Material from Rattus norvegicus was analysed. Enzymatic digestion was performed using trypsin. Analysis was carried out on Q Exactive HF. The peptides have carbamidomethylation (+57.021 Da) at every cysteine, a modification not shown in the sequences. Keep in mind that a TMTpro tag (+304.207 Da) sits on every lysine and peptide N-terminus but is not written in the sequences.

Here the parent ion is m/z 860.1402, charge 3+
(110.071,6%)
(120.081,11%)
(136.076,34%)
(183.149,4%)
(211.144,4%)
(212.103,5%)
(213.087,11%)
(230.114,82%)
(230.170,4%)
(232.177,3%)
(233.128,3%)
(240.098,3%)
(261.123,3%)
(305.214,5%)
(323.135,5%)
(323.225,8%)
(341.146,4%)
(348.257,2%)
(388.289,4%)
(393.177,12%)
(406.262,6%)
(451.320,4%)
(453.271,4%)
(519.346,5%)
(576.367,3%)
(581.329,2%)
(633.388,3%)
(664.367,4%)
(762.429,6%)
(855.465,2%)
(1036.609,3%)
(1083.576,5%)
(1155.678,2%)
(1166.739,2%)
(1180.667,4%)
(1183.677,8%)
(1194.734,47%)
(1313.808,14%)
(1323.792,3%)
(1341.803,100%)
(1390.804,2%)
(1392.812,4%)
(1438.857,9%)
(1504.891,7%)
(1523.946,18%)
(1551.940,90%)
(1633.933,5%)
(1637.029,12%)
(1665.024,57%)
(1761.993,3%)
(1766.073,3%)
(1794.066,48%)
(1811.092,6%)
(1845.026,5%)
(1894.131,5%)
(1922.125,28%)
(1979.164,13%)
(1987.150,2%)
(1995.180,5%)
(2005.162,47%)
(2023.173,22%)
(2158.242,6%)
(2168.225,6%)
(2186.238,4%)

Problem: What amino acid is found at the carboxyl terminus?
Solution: The residue is asparagine (N).

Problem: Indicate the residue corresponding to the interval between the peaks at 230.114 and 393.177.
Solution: Gap: 163.063 | Match: tyrosine (Y) | Residue mass: 163.063

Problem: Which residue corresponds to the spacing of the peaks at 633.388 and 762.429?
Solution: A residue mass of 129.043, that of glutamate (E), matches the observed gap of 129.041.

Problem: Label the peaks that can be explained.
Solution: 230.114 y2 | 393.177 y3 | 406.262 b1 | 519.346 b2 | 576.367 b3 | 633.388 b4 | 762.429 b5 | 1194.734 b6 | 1341.803 b7 | 1438.857 b8 | 1551.940 b9 | 1665.024 b10 | 1794.066 b11 | 1922.125 b12 | 2023.173 b13 | 2186.238 b14 | 212.103 y2-H2O | 213.087 y2-NH3 | 1323.792 b7-H2O | 2005.162 b13-H2O | 2168.225 b14-H2O | 1166.739 a6 | 1313.808 a7 | 1523.946 a9 | 1637.029 a10 | 1766.073 a11 | 1894.131 a12 | 1995.180 a13 | 2158.242 a14 | 183.149 int. PL-CO | 211.144 int. PL | 233.128 int. YP-CO | 261.123 int. YP | 453.271 int. PLIE | 581.329 int. PLIEQ | 120.081 immonium F | 136.076 immonium Y | 305.214 whole tag

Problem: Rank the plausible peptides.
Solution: TLGGEKFPLIEQTYYPN
Certainty: very high